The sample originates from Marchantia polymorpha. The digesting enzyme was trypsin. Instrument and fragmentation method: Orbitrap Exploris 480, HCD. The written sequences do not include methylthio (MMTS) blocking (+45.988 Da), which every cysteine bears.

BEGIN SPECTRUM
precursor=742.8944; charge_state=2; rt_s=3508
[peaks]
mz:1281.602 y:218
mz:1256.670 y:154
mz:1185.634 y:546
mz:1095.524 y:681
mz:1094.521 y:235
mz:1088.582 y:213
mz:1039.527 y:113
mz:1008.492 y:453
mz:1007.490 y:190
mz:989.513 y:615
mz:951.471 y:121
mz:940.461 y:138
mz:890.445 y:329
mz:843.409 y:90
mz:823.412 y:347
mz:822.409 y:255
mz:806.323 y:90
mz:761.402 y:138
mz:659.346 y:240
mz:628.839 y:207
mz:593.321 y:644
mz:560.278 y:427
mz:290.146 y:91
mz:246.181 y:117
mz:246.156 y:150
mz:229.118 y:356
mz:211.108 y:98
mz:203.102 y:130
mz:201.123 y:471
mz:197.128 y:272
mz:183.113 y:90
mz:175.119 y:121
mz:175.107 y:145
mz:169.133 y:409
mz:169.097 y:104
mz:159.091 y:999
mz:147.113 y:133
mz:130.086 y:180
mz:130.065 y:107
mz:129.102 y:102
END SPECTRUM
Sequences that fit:
1) EVAPVVEEEKEVK [0.99]
Mods: none
Cleavages seen: 8 of 12
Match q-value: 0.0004
Protein's organism: Marchantia polymorpha
Identified fragments: [(147.113, "y1"), (246.181, "y2"), (761.402, "y6"), (890.445, "y7"), (989.513, "y8"), (1088.582, "y9"), (1185.634, "y10"), (593.321, "y10²⁺"), (1256.670, "y11"), (628.839, "y11²⁺"), (229.118, "b2"), (129.102, "y1-H2O"), (130.086, "y1-NH3"), (211.108, "b2-H2O"), (201.123, "a2")]